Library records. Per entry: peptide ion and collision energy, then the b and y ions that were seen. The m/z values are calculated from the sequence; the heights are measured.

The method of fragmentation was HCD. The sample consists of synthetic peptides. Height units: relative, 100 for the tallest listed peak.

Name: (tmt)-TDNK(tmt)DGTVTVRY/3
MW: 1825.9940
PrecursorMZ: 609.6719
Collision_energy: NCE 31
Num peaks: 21
182.081 5 y(1)+
331.218 6 b(1)+
338.182 3 y(2)+
437.251 3 y(3)+
446.245 43 b(2)+
459.276 8 b(4)++
516.790 100 b(5)++
538.298 5 y(4)+
545.301 9 b(6)++
560.288 2 b(3)+
595.825 32 b(7)++
634.364 8 y(9)++
637.367 5 y(5)+
645.359 35 b(8)++
691.385 70 y(10)++
695.883 38 b(9)++
738.414 3 y(6)+
745.417 26 b(10)++
748.899 13 y(11)++
795.436 70 y(7)+
910.463 8 y(8)+

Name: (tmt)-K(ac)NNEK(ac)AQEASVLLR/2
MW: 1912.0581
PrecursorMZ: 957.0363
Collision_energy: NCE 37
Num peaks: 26
175.119 100 y(1)+
288.203 15 y(2)+
400.276 75 b(1)+
401.287 27 y(3)+
500.355 11 y(4)+
514.319 34 b(2)+
563.806 4 b(7)++
587.388 14 y(5)+
628.362 35 b(3)+
658.425 46 y(6)+
707.362 1 b(10)++
757.404 45 b(4)+
787.467 11 y(7)+
915.526 13 y(8)+
927.510 48 b(5)+
986.563 21 y(9)+
998.547 35 b(6)+
1126.605 14 b(7)+
1156.668 21 y(10)+
1255.648 9 b(8)+
1285.711 10 y(11)+
1326.685 4 b(9)+
1399.754 8 y(12)+
1413.717 5 b(10)+
1513.797 13 y(13)+
1738.954 3 b(13)+

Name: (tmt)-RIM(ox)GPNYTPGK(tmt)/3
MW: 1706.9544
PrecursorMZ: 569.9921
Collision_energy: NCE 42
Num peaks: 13
193.639 5 b(1)++
265.679 26 y(3)++
316.202 1 y(4)++
352.210 1 b(4)++
376.276 20 y(1)+
386.271 5 b(1)+
433.297 38 y(2)+
457.758 8 b(6)++
530.350 100 y(3)+
539.289 3 b(7)++
631.398 10 y(4)+
794.461 2 y(5)+
914.508 2 b(6)+

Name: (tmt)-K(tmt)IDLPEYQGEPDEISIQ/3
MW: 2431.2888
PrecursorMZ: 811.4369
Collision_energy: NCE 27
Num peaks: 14
147.076 24 y(1)+
260.160 6 y(2)+
347.193 4 y(3)+
577.863 4 b(6)++
659.395 4 b(7)++
723.424 18 b(8)++
751.935 4 b(9)++
815.539 4 b(3)+
816.456 100 b(10)++
922.496 10 b(12)++
928.623 2 b(4)+
987.017 29 b(13)++
1043.559 10 b(14)++
1087.075 10 b(15)++

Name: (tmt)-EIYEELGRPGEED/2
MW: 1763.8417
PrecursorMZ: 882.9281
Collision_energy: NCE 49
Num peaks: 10
134.045 8 y(1)+
263.087 4 y(2)+
359.213 100 b(1)+
472.297 36 b(2)+
546.204 14 y(5)+
635.360 17 b(3)+
759.327 2 y(7)+
764.403 16 b(4)+
872.411 2 y(8)+
893.445 8 b(5)+

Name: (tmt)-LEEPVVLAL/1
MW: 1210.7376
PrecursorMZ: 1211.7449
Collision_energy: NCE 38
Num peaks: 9
203.139 2 y(2)+
343.254 45 b(1)+
472.297 92 b(2)+
601.339 100 b(3)+
698.392 53 b(4)+
797.461 68 b(5)+
896.529 38 b(6)+
1009.613 12 b(7)+
1080.650 4 b(8)+

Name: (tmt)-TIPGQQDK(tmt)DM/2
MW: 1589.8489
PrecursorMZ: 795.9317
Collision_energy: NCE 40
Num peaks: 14
331.218 100 b(1)+
444.302 37 b(2)+
574.284 3 y(8)++
598.376 3 b(4)+
622.343 27 y(3)+
721.406 3 b(9)++
737.370 8 y(4)+
854.493 1 b(6)+
865.429 4 y(5)+
969.520 4 b(7)+
993.487 2 y(6)+
1050.509 5 y(7)+
1147.562 21 y(8)+
1260.646 2 y(9)+

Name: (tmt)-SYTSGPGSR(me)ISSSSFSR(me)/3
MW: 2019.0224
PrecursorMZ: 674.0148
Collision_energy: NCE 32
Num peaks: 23
189.135 16 y(1)+
317.202 6 b(1)+
480.266 4 b(2)+
510.267 2 y(4)+
568.799 6 b(9)++
581.313 4 b(3)+
597.299 4 y(5)+
648.339 3 y(12)++
668.345 100 b(4)+
676.849 5 y(13)++
684.331 5 y(6)+
720.365 3 y(14)++
725.367 12 b(5)+
755.889 3 b(13)++
770.889 3 y(15)++
771.363 19 y(7)+
799.405 7 b(14)++
852.421 5 y(16)++
872.939 6 b(15)++
879.441 4 b(7)+
884.447 13 y(8)+
916.455 8 b(16)++
966.473 5 b(8)+

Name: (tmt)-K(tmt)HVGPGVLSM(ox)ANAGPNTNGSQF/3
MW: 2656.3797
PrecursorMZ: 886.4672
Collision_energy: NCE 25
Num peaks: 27
166.086 3 y(1)+
294.145 20 y(2)+
362.747 3 b(2)++
381.177 5 y(3)+
412.281 7 b(3)++
438.198 6 y(4)+
440.792 3 b(4)++
552.241 7 y(5)+
567.363 18 b(7)++
623.905 26 b(8)++
653.289 8 y(6)+
667.421 5 b(9)++
740.939 18 b(10)++
776.458 28 b(11)++
823.555 6 b(3)+
833.479 72 b(12)++
864.385 23 y(8)+
868.998 95 b(13)++
897.508 100 b(14)++
921.406 20 y(9)+
946.035 5 b(15)++
992.443 10 y(10)+
1003.056 35 b(16)++
1053.580 23 b(17)++
1110.602 27 b(18)++
1139.112 17 b(19)++
1182.628 15 b(20)++

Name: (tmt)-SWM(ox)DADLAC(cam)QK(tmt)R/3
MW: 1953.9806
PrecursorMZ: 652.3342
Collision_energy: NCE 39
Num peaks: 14
175.119 21 y(1)+
317.202 21 b(1)+
330.721 4 y(3)++
410.737 4 y(4)++
446.255 5 y(5)++
502.797 100 y(6)++
560.311 4 y(7)++
595.829 39 y(8)++
653.343 7 y(9)++
765.344 4 b(4)+
820.466 4 y(4)+
891.503 4 y(5)+
951.408 5 b(6)+
1004.587 2 y(6)+

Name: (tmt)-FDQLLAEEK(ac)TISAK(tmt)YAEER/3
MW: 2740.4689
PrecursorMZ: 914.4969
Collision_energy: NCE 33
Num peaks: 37
175.119 61 y(1)+
304.162 94 y(2)+
377.239 27 b(1)+
433.204 9 y(3)+
492.266 100 b(2)+
504.241 15 y(4)+
512.785 6 y(6)++
548.303 10 y(7)++
591.819 22 y(8)++
620.324 35 b(3)+
648.361 18 y(9)++
667.305 17 y(5)+
698.885 16 y(10)++
723.888 10 b(10)++
733.408 49 b(4)+
783.938 35 y(11)++
846.492 49 b(5)+
848.459 34 y(12)++
912.981 19 y(13)++
917.529 34 b(6)+
948.499 29 y(14)++
1005.041 21 y(15)++
1038.093 15 b(14)++
1046.572 30 b(7)+
1061.583 11 y(16)++
1095.600 13 y(7)+
1119.625 12 b(15)++
1125.613 39 y(17)++
1155.143 9 b(16)++
1175.615 22 b(8)+
1182.632 27 y(8)+
1183.126 14 y(18)++
1219.665 34 b(17)++
1284.186 24 b(18)++
1295.716 16 y(9)+
1396.763 10 y(10)+
1446.768 4 b(10)+

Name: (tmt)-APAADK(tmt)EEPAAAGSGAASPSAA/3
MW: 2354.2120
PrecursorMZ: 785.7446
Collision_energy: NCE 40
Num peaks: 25
161.092 6 y(2)+
248.124 12 y(3)+
301.207 56 b(1)+
345.177 50 y(4)+
398.260 2 b(2)+
432.209 7 y(5)+
469.297 6 b(3)+
506.813 12 b(6)++
540.334 6 b(4)+
571.335 26 b(7)++
635.856 100 b(8)++
655.361 25 b(5)+
684.382 11 b(9)++
719.901 55 b(10)++
755.419 63 b(11)++
790.938 32 b(12)++
819.449 19 b(13)++
862.965 14 b(14)++
891.475 38 b(15)++
926.994 22 b(16)++
962.512 7 b(17)++
1006.028 2 b(18)++
1141.662 4 b(7)+
1270.704 6 b(8)+
1367.757 1 b(9)+